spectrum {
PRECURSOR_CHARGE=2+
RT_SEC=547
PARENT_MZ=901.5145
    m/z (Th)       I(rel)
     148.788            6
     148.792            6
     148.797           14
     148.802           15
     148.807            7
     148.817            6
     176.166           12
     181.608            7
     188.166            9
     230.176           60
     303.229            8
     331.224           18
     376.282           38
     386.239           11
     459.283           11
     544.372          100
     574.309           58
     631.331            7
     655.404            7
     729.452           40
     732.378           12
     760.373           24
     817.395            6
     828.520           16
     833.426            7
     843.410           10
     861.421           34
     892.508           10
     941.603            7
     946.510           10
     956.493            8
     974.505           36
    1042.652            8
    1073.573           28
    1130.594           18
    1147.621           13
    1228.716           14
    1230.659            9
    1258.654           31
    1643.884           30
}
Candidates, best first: {"[+229.1629]-TQDGETLVGQPAK[+229.1629]": "99%"}
Molecular formula: C72[13C]8H134N18[15N]2O26
Precursor mass error: +8.7 ppm
Protein match: Chaperone protein DnaK (dnaK, P0A6Z0)
Position in protein: 43-55
Precursor neutral mass: 1801.014 Da
Marked peaks:
a1: 303.23
b1: 331.22
y1: 376.28
b2: 459.28
y3: 544.37
b3: 574.31
b4: 631.33
y4-NH3: 655.40
y5: 729.45
a5: 732.38
b5: 760.37
y6: 828.52
a6: 833.43
b6-H2O: 843.41
b6: 861.42
p-H2O++: 892.51
y7: 941.60
a7: 946.51
b7-H2O: 956.49
b7: 974.51
y8: 1042.65
b8: 1073.57
b9: 1130.59
y10: 1228.72
a10: 1230.66
b10: 1258.65

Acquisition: Sample species: Escherichia coli. DH5-alpha E. coli grown in LB, lysed, trypsin-digested, TMT-labelled and multiplexed with varying carrier proteome and BSA; analysed on Orbitrap Fusion by data-dependent MS2 or SPS-MS3 with real-time search. The sample: strain: DH5-alpha; material: cell lysate digest; medium: LB broth. enzyme=trypsin. MS2 spectra: HCD, acquired on Orbitrap Fusion.